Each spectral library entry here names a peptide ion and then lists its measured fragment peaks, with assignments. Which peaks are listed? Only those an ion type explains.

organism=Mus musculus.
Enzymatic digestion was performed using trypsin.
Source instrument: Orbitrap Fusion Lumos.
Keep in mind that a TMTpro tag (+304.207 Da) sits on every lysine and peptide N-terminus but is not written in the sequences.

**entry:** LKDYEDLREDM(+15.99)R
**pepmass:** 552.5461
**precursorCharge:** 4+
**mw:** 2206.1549
      m/z Rel. Int. annotation
-----------------------------
  136.076         6     imm Y
  175.120        12        y1
  258.156       100  y2-CH4SO
  305.214        14 intact tag
  322.154        29        y2
  418.298         8        b1
  514.263        43  int EDLR
  771.412        76  y6-CH4SO
  835.410        34        y6
  965.629        19        b3
 1128.694         6        b4
 1178.545         8  y9-CH4SO
 1372.761        60        b6
 1725.880        14 y11-CH4SO
 1886.021        18       b10
Estimated probability: 99%

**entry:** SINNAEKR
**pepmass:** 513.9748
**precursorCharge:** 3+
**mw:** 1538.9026
      m/z Rel. Int. annotation
-----------------------------
  175.119        89        y1
  392.246        57        b1
  452.763        18  y5-NH3++
  505.330        41        b2
  590.395        30    y2-NH3
  607.420       100        y2
  619.372        51        b3
  719.438        23    y3-NH3
  733.417        34        b4
  804.454        24        b5
  933.497        52        b6
 1035.582        23        y6
Estimated probability: 99%

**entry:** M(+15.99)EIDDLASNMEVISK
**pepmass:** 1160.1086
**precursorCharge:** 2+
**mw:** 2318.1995
      m/z Rel. Int. annotation
-----------------------------
  305.214        46 intact tag
  451.319        79        y1
  452.250        19        b1
  517.294        28  b2-CH4SO
  538.352       100        y2
  581.295        15        b2
  630.377        19  b3-CH4SO
  651.435        48        y3
  745.408        24  b4-CH4SO
  750.504        16        y4
  860.430        53  b5-CH4SO
  924.427        31        b5
  973.513        20  b6-CH4SO
 1044.556        34  b7-CH4SO
 1124.630        17        y7
Estimated probability: 99%